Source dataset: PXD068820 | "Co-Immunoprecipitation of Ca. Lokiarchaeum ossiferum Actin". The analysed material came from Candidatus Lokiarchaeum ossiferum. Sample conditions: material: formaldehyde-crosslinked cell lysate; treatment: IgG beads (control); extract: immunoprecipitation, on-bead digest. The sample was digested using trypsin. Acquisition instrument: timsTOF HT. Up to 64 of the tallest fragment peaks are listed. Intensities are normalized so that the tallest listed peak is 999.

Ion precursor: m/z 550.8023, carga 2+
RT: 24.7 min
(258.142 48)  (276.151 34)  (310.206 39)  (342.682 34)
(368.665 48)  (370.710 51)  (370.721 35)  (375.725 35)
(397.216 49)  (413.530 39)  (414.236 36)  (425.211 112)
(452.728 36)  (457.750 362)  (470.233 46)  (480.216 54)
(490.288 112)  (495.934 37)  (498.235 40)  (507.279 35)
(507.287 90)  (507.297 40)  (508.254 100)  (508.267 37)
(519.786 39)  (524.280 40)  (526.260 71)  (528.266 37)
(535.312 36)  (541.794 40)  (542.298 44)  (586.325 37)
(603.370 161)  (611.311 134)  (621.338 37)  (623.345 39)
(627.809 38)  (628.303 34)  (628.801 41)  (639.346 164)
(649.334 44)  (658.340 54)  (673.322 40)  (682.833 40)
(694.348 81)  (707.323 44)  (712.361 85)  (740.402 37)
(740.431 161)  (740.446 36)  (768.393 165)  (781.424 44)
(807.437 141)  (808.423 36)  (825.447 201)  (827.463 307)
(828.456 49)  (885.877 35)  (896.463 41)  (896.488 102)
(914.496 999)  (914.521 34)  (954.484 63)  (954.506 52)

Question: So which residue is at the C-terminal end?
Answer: K (lysine).

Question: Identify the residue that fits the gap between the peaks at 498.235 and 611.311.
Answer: The distance between the peaks is 113.076, which fits the residue mass of leucine or isoleucine (L/I), 113.084.

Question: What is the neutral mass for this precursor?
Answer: Applying (m/z − 1.00728) × 2 yields 1099.590 Da.

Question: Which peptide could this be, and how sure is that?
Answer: SVSSHLTLEK
Probability: 99%

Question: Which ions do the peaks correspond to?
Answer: 276.151 [y2], 490.288 [y4], 603.370 [y5], 740.431 [y6], 370.721 [y6^2], 827.463 [y7], 414.236 [y7^2], 914.496 [y8], 457.750 [y8^2], 507.287 [y9^2], 498.235 [b5], 611.311 [b6], 712.361 [b7], 825.447 [b8], 954.484 [b9], 258.142 [y2-H2O], 896.488 [y8-H2O], 480.216 [b5-H2O], 694.348 [b7-H2O], 807.437 [b8-H2O], 470.233 [a5], 541.794 [precursor-H2O^2], 542.298 [precursor-NH3^2]